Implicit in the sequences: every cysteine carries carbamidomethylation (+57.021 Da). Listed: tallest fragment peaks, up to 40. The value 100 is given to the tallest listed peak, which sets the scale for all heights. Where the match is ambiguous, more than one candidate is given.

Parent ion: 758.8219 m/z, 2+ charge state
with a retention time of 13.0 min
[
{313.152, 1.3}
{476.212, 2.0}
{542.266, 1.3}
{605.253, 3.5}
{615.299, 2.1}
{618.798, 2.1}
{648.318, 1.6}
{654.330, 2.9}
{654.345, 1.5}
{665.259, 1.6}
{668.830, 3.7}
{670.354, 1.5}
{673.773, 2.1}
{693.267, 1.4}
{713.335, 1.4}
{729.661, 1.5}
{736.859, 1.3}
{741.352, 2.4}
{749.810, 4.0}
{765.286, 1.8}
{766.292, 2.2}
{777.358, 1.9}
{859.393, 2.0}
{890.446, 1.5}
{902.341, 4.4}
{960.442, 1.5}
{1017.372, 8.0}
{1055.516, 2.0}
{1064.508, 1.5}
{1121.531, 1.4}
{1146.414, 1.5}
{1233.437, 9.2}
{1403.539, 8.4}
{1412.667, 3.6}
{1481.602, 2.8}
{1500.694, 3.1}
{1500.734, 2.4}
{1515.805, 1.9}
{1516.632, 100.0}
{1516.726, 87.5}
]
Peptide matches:
- LGISEDHCEGEDR - firm
Modifications: only the fixed ones | Elemental formula: C59H93N19O26S | Theoretical neutral mass: 1515.6260 Da | Error: +2.1 ppm | Matched intensity: 52% | Bond coverage: 9 of 12 | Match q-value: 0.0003 | Protein: Cytospin-A (Specc1l, Q2KN98) | Position in protein: 213-225 | Taxon: Mus musculus | Measured neutral mass: 1515.629 Da | Termini: one end was not made by the enzyme | Order taken from the database: G10-R13
Assignments: p (1516.63), y10 (1233.44), y12 (1403.54), y8 (1017.37), y7 (902.34), p-H2O^2 (749.81), y5 (605.25), b6 (615.30), y11^2 (673.77), y4 (476.21), y6 (765.29), y11-NH3^2 (665.26), y9 (1146.41), y12-H2O^2 (693.27)

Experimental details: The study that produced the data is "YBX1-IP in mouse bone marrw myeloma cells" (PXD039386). This sample is of Mus musculus origin. Cell lysis, YBX1 immunoprecipitation, SDS-PAGE, in-gel reduction (DTT), alkylation (iodoacetamide) and trypsin digestion, peptide extraction with acetonitrile/formic acid; LC-MS/MS on Q Exactive HF. Sample conditions: material: bone marrow myeloma cells; treatment: immunoprecipitation with anti-YBX1 antibody; extract: YBX1 immunoprecipitate, in-gel trypsin digest. Cleaved with trypsin. Instrument used: Q Exactive HF. Fragmentation used: CID.